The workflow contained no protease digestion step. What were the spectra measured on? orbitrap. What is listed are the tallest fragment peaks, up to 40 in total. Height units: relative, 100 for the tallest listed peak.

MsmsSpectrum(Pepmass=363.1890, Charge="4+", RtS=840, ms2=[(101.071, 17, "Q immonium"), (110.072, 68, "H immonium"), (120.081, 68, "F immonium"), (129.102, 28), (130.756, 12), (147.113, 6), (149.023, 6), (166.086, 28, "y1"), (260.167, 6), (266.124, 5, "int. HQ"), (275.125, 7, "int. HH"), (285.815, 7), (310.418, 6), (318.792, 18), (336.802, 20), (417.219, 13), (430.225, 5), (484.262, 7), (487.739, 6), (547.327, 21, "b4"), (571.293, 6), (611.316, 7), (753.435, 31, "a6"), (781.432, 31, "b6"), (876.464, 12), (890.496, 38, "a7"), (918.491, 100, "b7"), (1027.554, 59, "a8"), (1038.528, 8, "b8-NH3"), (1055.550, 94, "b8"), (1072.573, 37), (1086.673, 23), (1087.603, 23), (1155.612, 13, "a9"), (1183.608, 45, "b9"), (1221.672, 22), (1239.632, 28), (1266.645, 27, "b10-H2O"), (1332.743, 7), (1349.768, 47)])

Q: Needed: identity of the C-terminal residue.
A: That is phenylalanine (F).

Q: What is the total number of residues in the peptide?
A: 11 residues.

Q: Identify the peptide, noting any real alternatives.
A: RPRHPHHHQTF [very strong]

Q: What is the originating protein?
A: Protein TESPA1 (TESPA1, A2RU30), residues 506 to 516.

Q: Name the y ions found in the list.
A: y1.

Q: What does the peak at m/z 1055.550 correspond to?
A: m/z 1055.550 = b8; the first 8 residues (RPRHPHHH), charge 1+.